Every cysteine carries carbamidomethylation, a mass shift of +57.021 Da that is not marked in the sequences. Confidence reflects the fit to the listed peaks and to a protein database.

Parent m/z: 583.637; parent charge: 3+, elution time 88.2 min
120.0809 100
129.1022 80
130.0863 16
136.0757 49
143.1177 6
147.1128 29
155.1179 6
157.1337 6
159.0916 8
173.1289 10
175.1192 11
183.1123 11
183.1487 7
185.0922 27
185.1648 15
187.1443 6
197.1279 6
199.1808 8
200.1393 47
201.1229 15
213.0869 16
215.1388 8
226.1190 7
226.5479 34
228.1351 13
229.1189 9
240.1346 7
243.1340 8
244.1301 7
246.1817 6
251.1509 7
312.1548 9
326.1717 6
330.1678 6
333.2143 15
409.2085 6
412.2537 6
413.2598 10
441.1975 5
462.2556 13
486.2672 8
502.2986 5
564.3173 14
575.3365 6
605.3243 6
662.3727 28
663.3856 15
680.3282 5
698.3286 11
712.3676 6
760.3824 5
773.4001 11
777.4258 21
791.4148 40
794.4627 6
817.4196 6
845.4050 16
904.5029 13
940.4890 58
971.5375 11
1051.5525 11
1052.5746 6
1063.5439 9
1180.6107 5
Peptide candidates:
- DPIDKEFIESLESVK, very strong, 99%
Mods: none
Chemical formula: C78H125N17O28
Cleavages seen: 13 of 14
From protein: Lactate dehydrogenase-like oxidoreductase (Ferpe_0663, H9UB98)
Order not fixed by the main ion series: D1-P2
Peak annotations:
m/z 120.0809: immonium F
m/z 129.1022: y1-H2O
m/z 791.4148: y7
m/z 147.1128: y1
m/z 662.3727: y6
m/z 185.0922: a2
m/z 130.0863: y1-NH3
m/z 213.0869: b2
m/z 845.4050: b7
m/z 333.2143: y3
m/z 201.1229: int(SL)
m/z 904.5029: y8
m/z 462.2556: y4
m/z 698.3286: b6
m/z 183.1123: int(SL-H2O)
m/z 773.4001: y7-H2O
m/z 173.1289: int(SL-CO)
m/z 312.1548: int(IES-H2O)
m/z 229.1189: int(ID)
m/z 215.1388: int(IE-CO)
m/z 243.1340: int(IE)
m/z 244.1301: int(DK)
m/z 575.3365: y5
m/z 330.1678: int(IES)
m/z 326.1717: b3
m/z 246.1817: y2
m/z 712.3676: y12++
m/z 680.3282: b6-H2O
m/z 441.1975: b4
m/z 1180.6107: y10

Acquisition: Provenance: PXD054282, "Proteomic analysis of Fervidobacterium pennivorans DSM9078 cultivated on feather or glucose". Source organism: Fervidobacterium pennivorans DSM 9078. Conditions of this sample: strain: DSM 9078; genome: CP003260. Protein digestion was performed with trypsin. Spectra were acquired on Orbitrap Exploris 480.